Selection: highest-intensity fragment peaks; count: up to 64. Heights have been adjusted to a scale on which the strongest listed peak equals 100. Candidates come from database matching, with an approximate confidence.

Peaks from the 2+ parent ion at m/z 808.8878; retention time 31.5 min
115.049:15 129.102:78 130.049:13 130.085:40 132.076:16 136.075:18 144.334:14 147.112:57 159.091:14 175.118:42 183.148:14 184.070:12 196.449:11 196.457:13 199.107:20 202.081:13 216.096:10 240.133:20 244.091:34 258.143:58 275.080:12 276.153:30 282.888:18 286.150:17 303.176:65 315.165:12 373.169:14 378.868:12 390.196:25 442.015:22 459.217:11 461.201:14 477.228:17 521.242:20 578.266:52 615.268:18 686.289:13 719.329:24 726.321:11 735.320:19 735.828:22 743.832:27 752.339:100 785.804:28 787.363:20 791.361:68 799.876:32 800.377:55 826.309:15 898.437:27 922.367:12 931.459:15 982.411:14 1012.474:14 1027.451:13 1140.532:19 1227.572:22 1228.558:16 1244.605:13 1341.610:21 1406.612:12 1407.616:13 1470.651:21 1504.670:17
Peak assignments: 752.339 is y_12 2+, 129.102 is y_1-H2O, 258.143 is y_2-H2O, 147.112 is y_1, 800.377 is precursor-H2O 2+ M+1, 130.085 is y_1-NH3, 244.091 is int(NE), 799.876 is precursor-H2O 2+, 276.153 is y_2, 898.437 is b_7, 743.832 is y_12-NH3 2+, 390.196 is y_3, 719.329 is y_6, 735.828 is b_12 2+, 1227.572 is b_10, 1470.651 is b_12, 1341.610 is b_11, 199.107 is int(PT), 1140.532 is b_9, 477.228 is y_4, 286.150 is int(RE), 159.091 is W immonium, 1012.474 is b_8, 373.169 is y_3-NH3, 183.148 is a_2, 202.081 is int(SN), 1407.616 is y_11 M+1, 1406.612 is y_11, 184.070 is int(SN-H2O), 459.217 is y_4-H2O, 216.096 is int(QS)
Proposed peptides:
  IPTWREDNQSNEK, 0.99
Elemental formula: C68H105N21O25
Intensity explained: 56%
Source protein: Mono-ADP ribosylhydrolase 2 (macrod2, A0A671YPJ0)
Location: 38-50
Taxon: Sparus aurata
Stretches of unproven order: T3-D7

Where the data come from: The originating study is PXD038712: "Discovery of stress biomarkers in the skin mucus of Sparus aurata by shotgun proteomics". Sample from Sparus aurata. Sample details: material: skin mucus; treatment: hypoxia. Proteins were proteolysed with trypsin. The measurements were made on Q Exactive.